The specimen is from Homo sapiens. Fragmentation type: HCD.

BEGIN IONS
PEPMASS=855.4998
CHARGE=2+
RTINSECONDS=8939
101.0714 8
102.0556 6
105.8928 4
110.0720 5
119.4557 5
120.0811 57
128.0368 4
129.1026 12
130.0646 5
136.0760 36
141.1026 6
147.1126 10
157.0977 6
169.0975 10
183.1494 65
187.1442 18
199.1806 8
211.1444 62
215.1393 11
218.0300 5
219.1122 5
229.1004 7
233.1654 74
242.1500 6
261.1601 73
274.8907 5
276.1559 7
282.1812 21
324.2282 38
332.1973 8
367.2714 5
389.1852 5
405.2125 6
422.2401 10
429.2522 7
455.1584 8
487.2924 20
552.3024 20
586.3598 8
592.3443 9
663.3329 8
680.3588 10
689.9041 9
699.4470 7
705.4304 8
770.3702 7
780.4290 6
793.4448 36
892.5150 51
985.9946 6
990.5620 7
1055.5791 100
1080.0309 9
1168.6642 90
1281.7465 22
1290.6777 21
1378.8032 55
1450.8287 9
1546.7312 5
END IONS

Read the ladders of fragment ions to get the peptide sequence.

Precursor m/z 855.4998 at 2+ works out to 1708.985 Da neutral mass.

We read the y series from the C-terminus, starting from water plus a proton (19.018):
y1 147.1126: +128.0948 = K
y2 276.1559: +129.0433 = E
y4 552.3024: +276.1465 = a gap (could be L/I + Y, in either order)
y5 680.3588: +128.0564 = Q
y6 793.4448: +113.0860 = L/I
y7 892.5150: +99.0702 = V
y8 1055.5791: +163.0641 = Y
y9 1168.6642: +113.0851 = L/I
y10 1281.7465: +113.0823 = L/I
y11 1378.8032: +97.0567 = P
From the final y ion to the full peptide (MH+): 331.19 = a gap of unknown composition

b ions in order from the N-terminus, measured from a proton (1.007):
b2 261.1601: +260.1528 = a gap (could be F + L/I, in either order)
b3 332.1973: +71.0372 = A
b4 429.2522: +97.0549 = P

Partial sequence: <260.1528>APLLYVLQ<276.1465>EK. L is written for L/I.

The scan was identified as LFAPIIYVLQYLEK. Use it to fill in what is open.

- LF: calculated 260.152, observed 260.1528
- YL: calculated 276.147, observed 276.1465
Whole peptide: calculated 1708.980 Da, measured 1708.985.

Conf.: 0.99
Peak identities: 147.11: y1 | 276.16: y2 | 552.30: y4 | 680.36: y5 | 793.44: y6 | 892.52: y7 | 1055.58: y8 | 1168.66: y9 | 1281.75: y10 | 1378.80: y11 | 689.90: y11^2+ | 261.16: b2 | 332.20: b3 | 429.25: b4 | 129.10: y1-18 | 663.33: y5-17 | 233.17: a2 | 141.10: int(AP-28) | 169.10: int(AP) | 183.15: int(PI-28) | 211.14: int(PI) | 219.11: int(FA) | 242.15: int(LQ) | 282.18: int(API) | 324.23: int(PII) | 405.21: int(LQY) | 487.29: int(PIIY) | 586.36: int(PIIYV) | 699.45: int(PIIYVL) | 101.07: imm. Q | 102.06: imm. E | 120.08: imm. F | 136.08: imm. Y